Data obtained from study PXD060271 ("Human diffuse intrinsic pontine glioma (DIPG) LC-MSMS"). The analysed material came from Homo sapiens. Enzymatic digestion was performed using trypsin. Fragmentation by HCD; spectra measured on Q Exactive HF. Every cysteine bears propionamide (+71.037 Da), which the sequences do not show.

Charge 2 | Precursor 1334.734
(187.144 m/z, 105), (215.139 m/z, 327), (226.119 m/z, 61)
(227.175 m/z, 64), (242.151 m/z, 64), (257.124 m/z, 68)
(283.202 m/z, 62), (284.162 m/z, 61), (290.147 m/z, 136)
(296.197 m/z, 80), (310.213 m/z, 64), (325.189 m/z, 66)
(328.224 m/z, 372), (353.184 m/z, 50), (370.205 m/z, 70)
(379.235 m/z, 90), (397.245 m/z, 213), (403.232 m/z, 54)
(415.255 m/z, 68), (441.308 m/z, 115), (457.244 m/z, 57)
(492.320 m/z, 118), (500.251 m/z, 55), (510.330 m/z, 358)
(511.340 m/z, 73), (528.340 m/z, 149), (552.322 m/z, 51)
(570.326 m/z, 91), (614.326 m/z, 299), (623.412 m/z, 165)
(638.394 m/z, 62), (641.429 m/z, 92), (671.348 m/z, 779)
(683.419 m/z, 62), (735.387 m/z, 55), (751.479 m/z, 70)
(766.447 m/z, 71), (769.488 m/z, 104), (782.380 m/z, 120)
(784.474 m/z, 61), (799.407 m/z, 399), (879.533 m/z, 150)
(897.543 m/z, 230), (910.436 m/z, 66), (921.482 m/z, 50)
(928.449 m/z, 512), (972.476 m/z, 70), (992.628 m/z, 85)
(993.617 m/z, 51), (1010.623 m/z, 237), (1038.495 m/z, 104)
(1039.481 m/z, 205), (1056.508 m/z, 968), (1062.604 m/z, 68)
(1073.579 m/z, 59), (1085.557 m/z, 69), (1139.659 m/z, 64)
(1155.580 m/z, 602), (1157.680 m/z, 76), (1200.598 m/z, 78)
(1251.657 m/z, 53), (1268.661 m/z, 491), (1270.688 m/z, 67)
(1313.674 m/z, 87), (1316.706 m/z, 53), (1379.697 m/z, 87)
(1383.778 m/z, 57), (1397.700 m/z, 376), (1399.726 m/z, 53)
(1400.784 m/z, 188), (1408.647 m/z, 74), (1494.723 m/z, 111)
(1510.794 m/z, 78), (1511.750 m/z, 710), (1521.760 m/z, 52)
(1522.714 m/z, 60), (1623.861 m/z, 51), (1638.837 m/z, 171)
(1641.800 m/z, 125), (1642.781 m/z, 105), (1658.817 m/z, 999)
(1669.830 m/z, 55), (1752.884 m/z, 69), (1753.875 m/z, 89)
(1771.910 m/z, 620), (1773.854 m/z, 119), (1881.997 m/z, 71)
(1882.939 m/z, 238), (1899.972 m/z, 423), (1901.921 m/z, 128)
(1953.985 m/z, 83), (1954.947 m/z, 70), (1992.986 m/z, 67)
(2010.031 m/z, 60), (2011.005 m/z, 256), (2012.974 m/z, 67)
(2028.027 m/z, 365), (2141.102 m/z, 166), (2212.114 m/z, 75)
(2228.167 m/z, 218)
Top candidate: TLILSLQQLFNELVQEQGPNLDR
Confidence in the match: good
Calculated monoisotopic mass: 2667.4232 Da; Matched intensity: 75%; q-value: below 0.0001; Protein's organism: Homo sapiens; Precursor neutral mass: 2667.453 Da; Stretches of unproven order: T1-L2, P19-N20, D22-R23
Annotation: a2+ 187.144, b2+ 215.139, int(LI) 227.175, int(LQ) 242.151, int(QQ) 257.124, y2+ 290.147, b3-H2O+ 310.213, int(PNL) 325.189, b3+ 328.224, y3+ 403.232, b4+ 441.308, int(SLQQ) 457.244, y4-NH3+ 500.251, b5-H2O+ 510.330, b5+ 528.340, y5+ 614.326, b6-H2O+ 623.412, b6+ 641.429, y6+ 671.348, b7-H2O+ 751.479, b7+ 769.488, y7-NH3+ 782.380, y7+ 799.407, b8-H2O+ 879.533, b8+ 897.543, y8-H2O+ 910.436, y8+ 928.449, b9+ 1010.623, y9-H2O+ 1038.495, y9-NH3+ 1039.481, y9+ 1056.508, y10+ 1155.580, y11+ 1268.661, y12-H2O+ 1379.697, y12+ 1397.700, b12+ 1400.784, y13-NH3+ 1494.723, y13+ 1511.750, y14-NH3+ 1641.800, y14+ 1658.817, y15-H2O+ 1753.875, y15+ 1771.910, y16-NH3+ 1882.939, y16+ 1899.972, y17-NH3+ 2011.005, y17+ 2028.027, y18+ 2141.102